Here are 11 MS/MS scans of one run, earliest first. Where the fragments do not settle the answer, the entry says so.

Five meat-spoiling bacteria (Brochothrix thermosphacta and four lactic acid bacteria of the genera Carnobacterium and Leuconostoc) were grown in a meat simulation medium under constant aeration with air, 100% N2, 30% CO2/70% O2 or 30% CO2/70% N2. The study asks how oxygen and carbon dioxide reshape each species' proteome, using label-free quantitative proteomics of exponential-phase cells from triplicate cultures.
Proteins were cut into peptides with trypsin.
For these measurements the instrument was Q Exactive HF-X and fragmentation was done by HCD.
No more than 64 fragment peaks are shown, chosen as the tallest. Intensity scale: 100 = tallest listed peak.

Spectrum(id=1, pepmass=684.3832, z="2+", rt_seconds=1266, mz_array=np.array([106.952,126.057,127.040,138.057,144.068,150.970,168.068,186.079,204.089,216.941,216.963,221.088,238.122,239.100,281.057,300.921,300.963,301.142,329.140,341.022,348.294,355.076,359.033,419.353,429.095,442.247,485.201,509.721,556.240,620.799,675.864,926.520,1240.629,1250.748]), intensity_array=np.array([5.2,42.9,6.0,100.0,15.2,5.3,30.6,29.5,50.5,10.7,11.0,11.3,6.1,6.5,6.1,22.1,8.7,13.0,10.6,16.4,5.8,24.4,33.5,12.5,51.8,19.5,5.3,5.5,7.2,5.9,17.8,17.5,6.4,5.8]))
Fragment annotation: 442.25 -> b4 | 675.86 -> prec-NH3(2+) | 926.52 -> y9
Proposed peptide: RAVDKPESAAPAR
Confidence in the match: 0.60
Alternative assignments: anything else [0.40]

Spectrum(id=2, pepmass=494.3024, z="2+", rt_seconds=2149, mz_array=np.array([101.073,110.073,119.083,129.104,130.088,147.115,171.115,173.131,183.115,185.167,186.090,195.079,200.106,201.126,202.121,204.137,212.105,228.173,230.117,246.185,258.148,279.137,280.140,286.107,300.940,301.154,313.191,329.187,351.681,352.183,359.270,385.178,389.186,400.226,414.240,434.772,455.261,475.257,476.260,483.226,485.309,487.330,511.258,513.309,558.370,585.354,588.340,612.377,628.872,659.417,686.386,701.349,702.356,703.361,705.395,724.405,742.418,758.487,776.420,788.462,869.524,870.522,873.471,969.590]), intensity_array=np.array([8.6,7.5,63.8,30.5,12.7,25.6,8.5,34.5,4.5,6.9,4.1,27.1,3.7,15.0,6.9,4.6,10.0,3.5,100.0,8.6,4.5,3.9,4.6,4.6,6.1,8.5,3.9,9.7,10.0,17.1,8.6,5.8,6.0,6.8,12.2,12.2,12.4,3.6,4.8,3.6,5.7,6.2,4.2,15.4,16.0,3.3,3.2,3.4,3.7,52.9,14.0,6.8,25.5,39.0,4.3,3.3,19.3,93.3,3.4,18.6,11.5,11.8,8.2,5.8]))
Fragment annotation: 230.12 -> b2 | 758.49 -> y7 | 659.42 -> y6 | 173.13 -> internal VT-CO | 129.10 -> y1-H2O | 147.12 -> y1 | 742.42 -> b7 | 558.37 -> y5 | 201.13 -> internal VT | 130.09 -> y1-NH3 | 414.24 -> internal TAQL | 434.77 -> y8-H2O(2+) | 870.52 -> y8-NH3 iso1 | 869.52 -> y8-NH3 | 212.11 -> b2-H2O | 329.19 -> b3 | 101.07 -> imm. Q | 359.27 -> y3 | 246.19 -> y2 | 301.15 -> internal TAQ | 202.12 -> a2 | 400.23 -> internal QVTA | 487.33 -> y4 | 183.12 -> internal VT-H2O | 313.19 -> internal AQL | 200.11 -> internal AQ | 228.17 -> y2-H2O | 724.41 -> b7-H2O
Proposed peptide: TQVTAQLVK
Confidence in the match: 0.99
Theoretical neutral mass: 986.5760 Da

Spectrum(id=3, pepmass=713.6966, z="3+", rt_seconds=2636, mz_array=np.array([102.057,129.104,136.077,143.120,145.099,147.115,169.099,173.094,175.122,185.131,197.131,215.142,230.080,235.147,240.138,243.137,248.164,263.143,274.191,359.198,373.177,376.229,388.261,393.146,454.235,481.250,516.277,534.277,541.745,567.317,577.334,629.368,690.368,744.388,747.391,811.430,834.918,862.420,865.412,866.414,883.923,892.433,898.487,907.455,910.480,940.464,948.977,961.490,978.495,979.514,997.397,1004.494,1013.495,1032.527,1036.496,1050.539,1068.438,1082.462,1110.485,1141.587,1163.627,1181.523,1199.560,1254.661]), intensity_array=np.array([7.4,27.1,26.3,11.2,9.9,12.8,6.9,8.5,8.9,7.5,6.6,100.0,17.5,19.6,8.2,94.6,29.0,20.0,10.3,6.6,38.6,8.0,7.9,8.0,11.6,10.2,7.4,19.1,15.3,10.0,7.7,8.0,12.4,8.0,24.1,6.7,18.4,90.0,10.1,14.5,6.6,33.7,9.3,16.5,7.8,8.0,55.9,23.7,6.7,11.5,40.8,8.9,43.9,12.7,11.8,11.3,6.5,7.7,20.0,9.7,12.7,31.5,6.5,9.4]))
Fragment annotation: 215.14 -> a2 | 243.14 -> b2 | 948.98 -> y17(2+) | 1013.50 -> y9 | 892.43 -> y16(2+) | 248.16 -> y2 | 129.10 -> y1-H2O | 136.08 -> imm. Y | 834.92 -> y15(2+) | 147.12 -> y1 | 1141.59 -> y10 | 1004.49 -> y18-H2O(2+) | 940.46 -> y17-NH3(2+) | 102.06 -> imm. E | 359.20 -> y3-H2O | 883.92 -> y16-NH3(2+)
Proposed peptide: IEIDNNADLKDGTYSLETK
Confidence in the match: 0.90
Theoretical neutral mass: 2138.0379 Da
Apparently also in the isolation window: VDSENHEDAIAVNGGVMEVR (3+), giving 175.12 -> y1 | 274.19 -> y2 | 534.28 -> y4 | 690.37 -> y6 | 747.39 -> y7 | 997.40 -> b9 | 1110.49 -> b10 | 1181.52 -> b11

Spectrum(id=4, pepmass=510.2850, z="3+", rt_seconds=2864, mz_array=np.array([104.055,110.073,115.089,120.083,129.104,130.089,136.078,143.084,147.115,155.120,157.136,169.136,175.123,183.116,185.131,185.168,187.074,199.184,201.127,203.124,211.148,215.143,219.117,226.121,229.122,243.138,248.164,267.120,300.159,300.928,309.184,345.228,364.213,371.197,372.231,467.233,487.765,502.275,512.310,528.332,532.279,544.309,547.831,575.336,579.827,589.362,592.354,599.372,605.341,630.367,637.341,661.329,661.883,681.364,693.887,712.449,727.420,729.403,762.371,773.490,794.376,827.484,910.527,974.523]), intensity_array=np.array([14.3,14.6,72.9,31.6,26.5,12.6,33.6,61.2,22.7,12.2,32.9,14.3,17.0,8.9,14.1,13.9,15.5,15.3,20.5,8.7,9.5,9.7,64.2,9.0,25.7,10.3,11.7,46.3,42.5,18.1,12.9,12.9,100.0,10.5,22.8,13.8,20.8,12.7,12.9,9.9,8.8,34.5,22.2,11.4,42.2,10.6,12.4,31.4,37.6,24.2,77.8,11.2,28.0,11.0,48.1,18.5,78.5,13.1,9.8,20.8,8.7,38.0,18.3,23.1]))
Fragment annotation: 637.34 -> y11(2+) | 115.09 -> a2 | 143.08 -> b2 | 693.89 -> y12(2+) | 300.16 -> internal ALD | 579.83 -> y10(2+) | 827.48 -> y7 | 605.34 -> y11-CH4SO(2+) | 544.31 -> y9(2+) | 599.37 -> y5 | 661.88 -> y12-CH4SO(2+) | 129.10 -> y1-H2O | 974.52 -> y8 | 372.23 -> y3 | 147.12 -> y1 | 547.83 -> y10-CH4SO(2+) | 487.77 -> y8(2+) | 910.53 -> y8-CH4SO | 104.06 -> imm. M | 729.40 -> y13(2+) | 512.31 -> y9-CH4SO(2+) | 130.09 -> y1-NH3 | 371.20 -> b4 | 528.33 -> y4
Proposed peptide: AALDALM[+15.9949]DIARPQK
Confidence in the match: 0.99
Theoretical neutral mass: 1527.8079 Da

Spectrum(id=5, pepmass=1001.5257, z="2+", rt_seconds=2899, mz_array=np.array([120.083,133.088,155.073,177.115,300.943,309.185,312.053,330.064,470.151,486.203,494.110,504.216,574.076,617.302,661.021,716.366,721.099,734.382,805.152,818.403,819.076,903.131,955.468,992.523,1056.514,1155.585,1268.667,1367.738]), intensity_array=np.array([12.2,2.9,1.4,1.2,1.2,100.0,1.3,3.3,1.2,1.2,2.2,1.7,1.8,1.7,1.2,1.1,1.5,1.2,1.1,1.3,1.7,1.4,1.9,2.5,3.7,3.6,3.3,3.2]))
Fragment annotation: 1056.51 -> y9 | 1155.59 -> y10 | 1268.67 -> y11 | 1367.74 -> y12 | 992.52 -> prec-H2O(2+) | 955.47 -> y8 | 504.22 -> b4-H2O | 617.30 -> b5-H2O | 818.40 -> y7 | 734.38 -> b6 | 716.37 -> b6-H2O
Proposed peptide: EQYTIVIVTHNMQQAAR
Confidence in the match: 0.90
Theoretical neutral mass: 2001.0102 Da

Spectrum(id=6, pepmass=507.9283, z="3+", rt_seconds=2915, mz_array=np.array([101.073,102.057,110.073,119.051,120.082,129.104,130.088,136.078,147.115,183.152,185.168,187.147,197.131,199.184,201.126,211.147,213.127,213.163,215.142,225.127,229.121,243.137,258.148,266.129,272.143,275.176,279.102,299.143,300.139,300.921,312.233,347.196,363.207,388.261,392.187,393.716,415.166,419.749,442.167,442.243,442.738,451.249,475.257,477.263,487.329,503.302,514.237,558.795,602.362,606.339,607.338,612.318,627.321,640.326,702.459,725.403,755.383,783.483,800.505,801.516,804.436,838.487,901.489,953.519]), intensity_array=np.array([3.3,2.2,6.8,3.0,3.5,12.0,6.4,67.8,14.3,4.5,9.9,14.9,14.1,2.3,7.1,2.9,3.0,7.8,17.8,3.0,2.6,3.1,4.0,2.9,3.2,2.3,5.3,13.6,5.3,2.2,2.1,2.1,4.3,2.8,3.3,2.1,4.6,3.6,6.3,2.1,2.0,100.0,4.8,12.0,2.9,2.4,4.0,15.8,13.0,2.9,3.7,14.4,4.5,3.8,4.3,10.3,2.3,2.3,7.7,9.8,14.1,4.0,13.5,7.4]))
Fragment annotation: 136.08 -> imm. Y | 215.14 -> a2 | 558.80 -> y9(2+) | 612.32 -> y5 | 147.12 -> y1 | 129.10 -> y1-H2O | 477.26 -> y8(2+) | 725.40 -> y6 | 953.52 -> y8 | 110.07 -> imm. H | 130.09 -> y1-NH3 | 442.17 -> internal YYD | 475.26 -> y4 | 363.21 -> y6(2+) | 838.49 -> y7 | 258.15 -> y2-H2O | 640.33 -> y10(2+) | 419.75 -> y7(2+) | 392.19 -> internal YDI | 101.07 -> imm. Q | 243.14 -> b2 | 225.13 -> b2-H2O | 102.06 -> a1 | 347.20 -> y3
Proposed peptide: ELYYDIIHQAEK
Confidence in the match: 0.90
Theoretical neutral mass: 1520.7511 Da

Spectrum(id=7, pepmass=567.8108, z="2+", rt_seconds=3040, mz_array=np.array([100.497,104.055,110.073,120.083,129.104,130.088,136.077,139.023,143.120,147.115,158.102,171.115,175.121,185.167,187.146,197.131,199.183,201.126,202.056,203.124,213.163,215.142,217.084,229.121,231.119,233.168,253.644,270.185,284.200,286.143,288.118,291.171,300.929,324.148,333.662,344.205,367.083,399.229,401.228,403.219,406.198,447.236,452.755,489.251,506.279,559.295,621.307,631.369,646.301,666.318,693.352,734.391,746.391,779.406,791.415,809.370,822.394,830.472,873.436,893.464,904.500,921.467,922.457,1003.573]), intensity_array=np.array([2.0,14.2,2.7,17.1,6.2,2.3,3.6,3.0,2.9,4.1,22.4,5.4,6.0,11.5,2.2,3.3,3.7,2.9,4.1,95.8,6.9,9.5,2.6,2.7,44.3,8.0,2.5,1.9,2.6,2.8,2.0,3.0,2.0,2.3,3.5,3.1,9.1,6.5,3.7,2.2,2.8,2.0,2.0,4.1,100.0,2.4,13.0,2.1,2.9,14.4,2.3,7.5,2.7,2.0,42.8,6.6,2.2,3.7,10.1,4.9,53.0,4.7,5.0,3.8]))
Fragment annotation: 506.28 -> y4 | 203.12 -> a2 | 904.50 -> y8 | 231.12 -> b2 | 791.42 -> y7 | 104.06 -> imm. M | 621.31 -> y5 | 185.17 -> internal VL-CO | 734.39 -> y6 | 213.16 -> internal VL | 399.23 -> internal LGLD | 175.12 -> y1 | 171.12 -> internal LG | 489.25 -> y4-NH3 | 1003.57 -> y9 | 401.23 -> b4 | 136.08 -> imm. Y | 344.21 -> b3 | 201.13 -> internal LD-CO | 143.12 -> internal LG-CO | 286.14 -> internal GLD | 229.12 -> internal LD | 284.20 -> internal LGL | 559.30 -> prec-NH3(2+) | 452.76 -> y8(2+) | 270.19 -> internal VLG
Proposed peptide: MVLGLDPAYR
Confidence in the match: 0.99
Theoretical neutral mass: 1133.5903 Da
Apparently also in the isolation window: WHDVGVDILPYDGSK (3+), giving 147.12 -> y1 | 291.17 -> y3 | 324.15 -> b2 | 406.20 -> y4 | 666.32 -> y6 | 779.41 -> y7 | 809.37 -> b7 | 922.46 -> b8

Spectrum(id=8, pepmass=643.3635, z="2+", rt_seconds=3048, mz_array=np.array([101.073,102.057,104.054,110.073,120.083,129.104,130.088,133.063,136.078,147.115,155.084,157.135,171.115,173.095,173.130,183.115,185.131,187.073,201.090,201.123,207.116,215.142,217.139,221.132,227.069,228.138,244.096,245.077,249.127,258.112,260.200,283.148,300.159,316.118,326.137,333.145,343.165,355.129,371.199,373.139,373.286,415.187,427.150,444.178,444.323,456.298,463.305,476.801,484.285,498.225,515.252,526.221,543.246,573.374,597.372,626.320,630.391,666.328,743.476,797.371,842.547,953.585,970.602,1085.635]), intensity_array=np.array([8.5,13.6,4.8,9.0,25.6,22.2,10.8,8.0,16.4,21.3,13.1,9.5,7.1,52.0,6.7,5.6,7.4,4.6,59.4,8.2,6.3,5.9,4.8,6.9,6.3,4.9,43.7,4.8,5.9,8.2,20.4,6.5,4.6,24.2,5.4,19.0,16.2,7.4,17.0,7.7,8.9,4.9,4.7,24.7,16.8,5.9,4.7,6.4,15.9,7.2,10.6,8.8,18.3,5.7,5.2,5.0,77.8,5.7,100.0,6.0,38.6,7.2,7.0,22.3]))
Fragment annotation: 743.48 -> y7 | 630.39 -> y6 | 201.09 -> b2 | 173.10 -> a2 | 244.10 -> internal DQ | 842.55 -> y8 | 444.18 -> b4 | 316.12 -> b3 | 1085.64 -> y10 | 129.10 -> y1-H2O | 147.12 -> y1 | 260.20 -> y2 | 543.25 -> b5 | 371.20 -> internal IGEA | 444.32 -> y4 | 343.17 -> internal DQV | 102.06 -> imm. E | 130.09 -> y1-NH3 | 515.25 -> a5 | 157.14 -> internal AL-CO | 373.29 -> y3 | 526.22 -> b5-NH3 | 101.07 -> imm. Q | 258.11 -> internal GEA | 373.14 -> internal EDQ | 355.13 -> internal EDQ-H2O | 185.13 -> internal AL | 953.59 -> y9-NH3 | 171.12 -> internal IG | 970.60 -> y9 | 476.80 -> y9-H2O(2+) | 573.37 -> y5 | 228.14 -> internal QV | 427.15 -> b4-NH3 | 300.16 -> internal IGE | 187.07 -> internal GE
Proposed peptide: AEDQVIGEALLK
Confidence in the match: 0.99
Theoretical neutral mass: 1284.6925 Da

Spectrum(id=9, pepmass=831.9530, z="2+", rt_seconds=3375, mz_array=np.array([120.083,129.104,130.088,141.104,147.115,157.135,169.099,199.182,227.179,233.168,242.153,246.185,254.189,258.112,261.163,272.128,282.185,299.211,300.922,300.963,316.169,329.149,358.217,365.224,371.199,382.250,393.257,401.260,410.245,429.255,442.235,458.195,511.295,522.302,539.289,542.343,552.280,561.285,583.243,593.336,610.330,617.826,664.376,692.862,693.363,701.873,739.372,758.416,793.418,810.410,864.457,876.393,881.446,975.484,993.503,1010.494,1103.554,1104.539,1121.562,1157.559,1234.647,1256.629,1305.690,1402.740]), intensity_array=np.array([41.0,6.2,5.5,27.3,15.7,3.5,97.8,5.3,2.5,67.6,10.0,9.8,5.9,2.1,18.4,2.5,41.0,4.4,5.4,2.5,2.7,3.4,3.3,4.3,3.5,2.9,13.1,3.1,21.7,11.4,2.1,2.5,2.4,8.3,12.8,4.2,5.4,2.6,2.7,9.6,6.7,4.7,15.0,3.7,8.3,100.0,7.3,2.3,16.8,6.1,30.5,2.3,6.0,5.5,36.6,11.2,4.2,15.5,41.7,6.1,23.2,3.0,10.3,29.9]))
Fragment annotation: 701.87 -> y13(2+) | 169.10 -> internal PA | 233.17 -> a2 | 1121.56 -> y10 | 120.08 -> imm. F | 282.19 -> internal IPA | 993.50 -> y9 | 864.46 -> y8 | 1402.74 -> y13 | 141.10 -> internal PA-CO | 1234.65 -> y11 | 410.25 -> internal PAIQ | 261.16 -> b2 | 793.42 -> y7 | 147.12 -> y1 | 1104.54 -> y10-NH3 | 664.38 -> y6 | 393.26 -> y3 | 539.29 -> internal PAIQE | 429.26 -> b4 | 1305.69 -> y12 | 242.15 -> internal IQ | 246.19 -> y2 | 593.34 -> y5 | 522.30 -> y4 | 693.36 -> y13-NH3(2+) | 610.33 -> internal PAIQEA | 129.10 -> y1-H2O | 975.48 -> y9-H2O | 130.09 -> y1-NH3 | 552.28 -> y10-H2O(2+) | 617.83 -> y11(2+) | 1103.55 -> y10-H2O | 542.34 -> b5 | 692.86 -> y13-H2O(2+) | 371.20 -> internal IQE | 329.15 -> internal QEA | 358.22 -> b3 | 401.26 -> a4 | 561.29 -> y10(2+) | 458.20 -> internal QEAE | 272.13 -> internal AEA | 758.42 -> y14(2+) | 442.24 -> internal AIQE | 258.11 -> internal QE
Proposed peptide: FIPAIQEAEAAEFVK
Confidence in the match: 0.99
Theoretical neutral mass: 1661.8665 Da

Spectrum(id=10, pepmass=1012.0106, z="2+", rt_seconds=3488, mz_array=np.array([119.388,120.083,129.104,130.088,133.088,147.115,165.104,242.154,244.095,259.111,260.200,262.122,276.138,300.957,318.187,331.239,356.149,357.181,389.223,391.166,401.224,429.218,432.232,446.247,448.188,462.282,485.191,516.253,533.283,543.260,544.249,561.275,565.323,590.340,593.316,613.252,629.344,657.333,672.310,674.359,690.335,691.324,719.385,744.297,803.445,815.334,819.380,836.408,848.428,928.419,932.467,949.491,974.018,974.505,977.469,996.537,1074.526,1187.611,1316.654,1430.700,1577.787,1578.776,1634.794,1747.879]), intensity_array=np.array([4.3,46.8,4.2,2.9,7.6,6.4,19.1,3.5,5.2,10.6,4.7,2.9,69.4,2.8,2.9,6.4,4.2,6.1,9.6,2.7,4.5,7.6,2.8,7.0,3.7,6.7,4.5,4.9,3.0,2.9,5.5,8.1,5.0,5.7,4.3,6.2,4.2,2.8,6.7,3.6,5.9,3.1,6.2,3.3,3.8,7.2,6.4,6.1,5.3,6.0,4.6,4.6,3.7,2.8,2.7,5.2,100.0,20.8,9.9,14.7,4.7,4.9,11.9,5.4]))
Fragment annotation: 1074.53 -> y9 | 276.14 -> b2 | 120.08 -> imm. F | 1187.61 -> y10 | 1430.70 -> y12 | 1634.79 -> y14 | 259.11 -> b2-NH3 | 1316.65 -> y11 | 389.22 -> b3 | 429.22 -> b4-NH3 | 446.25 -> b4 | 462.28 -> y4 | 147.12 -> y1 | 331.24 -> y3 | 819.38 -> b7-NH3 | 613.25 -> internal PEEEQ | 719.39 -> y6 | 357.18 -> internal NEL | 836.41 -> b7 | 690.34 -> b6-NH3 | 590.34 -> y5 | 1747.88 -> y15 | 848.43 -> y7 | 244.10 -> internal NE | 565.32 -> a5 | 260.20 -> y2 | 932.47 -> b8-NH3 | 949.49 -> b8 | 485.19 -> internal PEEE | 593.32 -> b5 | 129.10 -> y1-H2O | 356.15 -> internal PEE | 448.19 -> internal GFNE | 242.15 -> internal QL | 744.30 -> internal PEEEQM | 130.09 -> y1-NH3 | 318.19 -> internal LGF | 262.12 -> internal FN | 432.23 -> internal LGFN | 391.17 -> internal FNE | 977.47 -> y8
Proposed peptide: FQLGFNELPEEEQMALK
Confidence in the match: 0.99
Theoretical neutral mass: 2021.9768 Da

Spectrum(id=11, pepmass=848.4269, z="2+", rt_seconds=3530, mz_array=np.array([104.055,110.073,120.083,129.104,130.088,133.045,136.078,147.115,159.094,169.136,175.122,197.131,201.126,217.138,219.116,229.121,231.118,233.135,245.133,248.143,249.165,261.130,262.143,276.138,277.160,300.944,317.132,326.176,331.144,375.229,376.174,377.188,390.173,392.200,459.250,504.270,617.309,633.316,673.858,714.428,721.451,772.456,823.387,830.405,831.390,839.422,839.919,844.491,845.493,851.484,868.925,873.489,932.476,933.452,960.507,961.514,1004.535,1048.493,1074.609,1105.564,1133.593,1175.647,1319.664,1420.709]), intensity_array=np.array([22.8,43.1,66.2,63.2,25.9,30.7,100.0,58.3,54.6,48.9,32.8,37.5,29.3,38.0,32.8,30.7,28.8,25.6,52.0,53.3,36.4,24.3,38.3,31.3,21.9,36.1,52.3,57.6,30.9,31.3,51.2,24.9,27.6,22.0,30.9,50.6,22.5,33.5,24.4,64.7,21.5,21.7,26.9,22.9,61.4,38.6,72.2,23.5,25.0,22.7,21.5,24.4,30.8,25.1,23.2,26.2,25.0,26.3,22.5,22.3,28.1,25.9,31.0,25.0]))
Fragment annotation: 839.92 -> prec-NH3(2+) | 120.08 -> imm. F | 129.10 -> y1-H2O | 147.12 -> y1 | 159.09 -> imm. W | 248.14 -> a2 | 110.07 -> imm. H | 839.42 -> prec-H2O(2+) | 262.14 -> y2 | 375.23 -> y3 | 276.14 -> b2 | 1319.66 -> y10 | 1133.59 -> y9 | 130.09 -> y1-NH3 | 1420.71 -> y11 | 1004.54 -> y8 | 377.19 -> b3 | 873.49 -> y7 | 104.06 -> imm. M
Proposed peptide: QFTWEMTHFLLDK
Confidence in the match: 0.99
Theoretical neutral mass: 1694.8127 Da